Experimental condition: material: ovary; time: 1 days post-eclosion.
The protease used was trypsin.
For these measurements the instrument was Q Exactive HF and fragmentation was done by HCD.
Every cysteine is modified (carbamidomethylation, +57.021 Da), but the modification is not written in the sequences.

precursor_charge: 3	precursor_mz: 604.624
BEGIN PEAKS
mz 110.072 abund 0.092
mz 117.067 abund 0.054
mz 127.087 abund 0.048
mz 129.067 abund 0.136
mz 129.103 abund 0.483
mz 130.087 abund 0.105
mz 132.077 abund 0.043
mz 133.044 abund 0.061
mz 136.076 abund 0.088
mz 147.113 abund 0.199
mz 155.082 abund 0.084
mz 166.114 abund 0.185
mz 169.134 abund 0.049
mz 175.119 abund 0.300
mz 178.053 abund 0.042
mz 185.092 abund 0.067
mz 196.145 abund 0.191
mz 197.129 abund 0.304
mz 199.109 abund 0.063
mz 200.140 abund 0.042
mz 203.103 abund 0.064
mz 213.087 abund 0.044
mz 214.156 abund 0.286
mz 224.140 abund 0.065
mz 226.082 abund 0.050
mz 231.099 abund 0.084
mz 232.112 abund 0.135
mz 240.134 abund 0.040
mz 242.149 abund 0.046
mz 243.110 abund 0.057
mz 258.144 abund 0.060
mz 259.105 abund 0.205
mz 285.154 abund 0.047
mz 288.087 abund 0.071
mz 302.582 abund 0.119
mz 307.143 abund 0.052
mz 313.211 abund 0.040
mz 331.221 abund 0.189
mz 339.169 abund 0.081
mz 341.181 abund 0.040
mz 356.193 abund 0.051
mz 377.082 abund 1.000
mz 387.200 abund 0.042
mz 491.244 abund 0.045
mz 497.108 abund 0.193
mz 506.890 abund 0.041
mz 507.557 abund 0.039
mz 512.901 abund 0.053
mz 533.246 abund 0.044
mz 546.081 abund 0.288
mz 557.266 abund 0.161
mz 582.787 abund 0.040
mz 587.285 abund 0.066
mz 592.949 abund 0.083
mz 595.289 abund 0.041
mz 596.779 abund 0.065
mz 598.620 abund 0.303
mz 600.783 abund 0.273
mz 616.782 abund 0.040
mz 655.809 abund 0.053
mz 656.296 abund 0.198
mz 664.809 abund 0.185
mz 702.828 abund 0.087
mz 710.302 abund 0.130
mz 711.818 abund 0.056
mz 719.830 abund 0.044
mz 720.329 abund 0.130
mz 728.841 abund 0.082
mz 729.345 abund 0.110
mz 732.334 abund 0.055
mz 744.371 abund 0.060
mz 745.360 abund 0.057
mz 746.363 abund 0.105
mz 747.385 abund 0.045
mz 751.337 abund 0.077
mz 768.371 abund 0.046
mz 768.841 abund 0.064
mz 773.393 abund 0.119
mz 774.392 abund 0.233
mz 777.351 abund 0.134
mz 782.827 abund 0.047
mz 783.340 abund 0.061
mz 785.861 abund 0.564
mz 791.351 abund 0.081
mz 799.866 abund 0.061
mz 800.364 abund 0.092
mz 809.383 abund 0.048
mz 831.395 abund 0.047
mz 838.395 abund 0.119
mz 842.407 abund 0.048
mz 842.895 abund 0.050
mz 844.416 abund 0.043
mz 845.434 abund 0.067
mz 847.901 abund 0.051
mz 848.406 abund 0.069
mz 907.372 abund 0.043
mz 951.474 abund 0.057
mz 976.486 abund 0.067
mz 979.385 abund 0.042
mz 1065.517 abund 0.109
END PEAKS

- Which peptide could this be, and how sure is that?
    QINQQSGAHCELDRR (99%)

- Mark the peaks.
  immonium H 110.07; immonium C(cam) 133.04; y(2)^2+ 166.11; y(1) 175.12; a(2) 214.16; b(2)-H2O 224.14; b(2) 242.15; y(2)-H2O 313.21; y(2) 331.22; b(3)-NH3 339.17; b(3) 356.19; y(9)^2+ 557.27; b(5)-NH3 595.29; parent-H2O^3+ 598.62; y(10)^2+ 600.78; y(11)-H2O^2+ 655.81; y(11)-NH3^2+ 656.30; y(11)^2+ 664.81; y(12)-H2O^2+ 719.83; y(12)-NH3^2+ 720.33; y(12)^2+ 728.84; y(12)^2+ isotope 729.35; y(13)-NH3^2+ 777.35; y(13)^2+ 785.86; y(14)^2+ 842.41; y(6) 848.41

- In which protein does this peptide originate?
  MADF domain-containing protein (GEV33_011004, A0A8J6HCC8), residues 520 to 534.

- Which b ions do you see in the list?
  b2 and b3.

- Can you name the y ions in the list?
  y1, y2, y6, y9, y10, y11, y12, y13 and y14.

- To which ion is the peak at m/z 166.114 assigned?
  The ion y(2)^2+ accounts for m/z 166.114: the last 2 residues (RR), charge 2+.